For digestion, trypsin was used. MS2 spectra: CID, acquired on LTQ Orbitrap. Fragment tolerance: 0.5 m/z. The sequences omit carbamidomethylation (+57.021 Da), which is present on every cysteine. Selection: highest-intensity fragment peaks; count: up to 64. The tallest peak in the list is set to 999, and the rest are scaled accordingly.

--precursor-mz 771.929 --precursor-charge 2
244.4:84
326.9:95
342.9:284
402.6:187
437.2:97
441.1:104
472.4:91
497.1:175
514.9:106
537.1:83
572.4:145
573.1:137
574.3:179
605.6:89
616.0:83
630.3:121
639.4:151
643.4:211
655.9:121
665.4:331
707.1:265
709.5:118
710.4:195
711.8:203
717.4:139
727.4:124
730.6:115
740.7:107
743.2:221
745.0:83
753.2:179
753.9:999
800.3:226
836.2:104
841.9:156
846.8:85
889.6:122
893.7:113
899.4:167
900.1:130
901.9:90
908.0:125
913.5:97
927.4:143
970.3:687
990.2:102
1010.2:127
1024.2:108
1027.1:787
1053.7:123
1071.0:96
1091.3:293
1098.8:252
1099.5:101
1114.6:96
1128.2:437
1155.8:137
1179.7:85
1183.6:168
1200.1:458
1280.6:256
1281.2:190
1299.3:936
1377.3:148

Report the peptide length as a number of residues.
15 residues long.

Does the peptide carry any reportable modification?
No modification to report.

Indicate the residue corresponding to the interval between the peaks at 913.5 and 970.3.
Observed difference: 56.8. Matching residue: glycine (G). Residue mass: 57.0.

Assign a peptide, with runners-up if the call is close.
VIDSTGGLNLTEVPK
Confidence: firm

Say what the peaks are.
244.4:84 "?"
326.9:95 "?"
342.9:284 "y3"
402.6:187 "?"
437.2:97 "?"
441.1:104 "?"
472.4:91 "?"
497.1:175 "?"
514.9:106 "?"
537.1:83 "?"
572.4:145 "?"
573.1:137 "y5 or b6"
574.3:179 "?"
605.6:89 "?"
616.0:83 "?"
630.3:121 "?"
639.4:151 "?"
643.4:211 "?"
655.9:121 "?"
665.4:331 "y13^2"
707.1:265 "?"
709.5:118 "?"
710.4:195 "?"
711.8:203 "?"
717.4:139 "?"
727.4:124 "?"
730.6:115 "?"
740.7:107 "?"
743.2:221 "b8"
745.0:83 "?"
753.2:179 "?"
753.9:999 "?"
800.3:226 "y7"
836.2:104 "?"
841.9:156 "?"
846.8:85 "?"
889.6:122 "?"
893.7:113 "?"
899.4:167 "?"
900.1:130 "?"
901.9:90 "?"
908.0:125 "?"
913.5:97 "y8"
927.4:143 "?"
970.3:687 "y9"
990.2:102 "?"
1010.2:127 "?"
1024.2:108 "?"
1027.1:787 "y10"
1053.7:123 "?"
1071.0:96 "?"
1091.3:293 "?"
1098.8:252 "?"
1099.5:101 "?"
1114.6:96 "?"
1128.2:437 "y11"
1155.8:137 "?"
1179.7:85 "?"
1183.6:168 "?"
1200.1:458 "?"
1280.6:256 "?"
1281.2:190 "?"
1299.3:936 "b13"
1377.3:148 "?"

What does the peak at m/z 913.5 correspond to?
The signal at m/z 913.5 corresponds to y8, namely the last 8 residues (LNLTEVPK), charge 1+.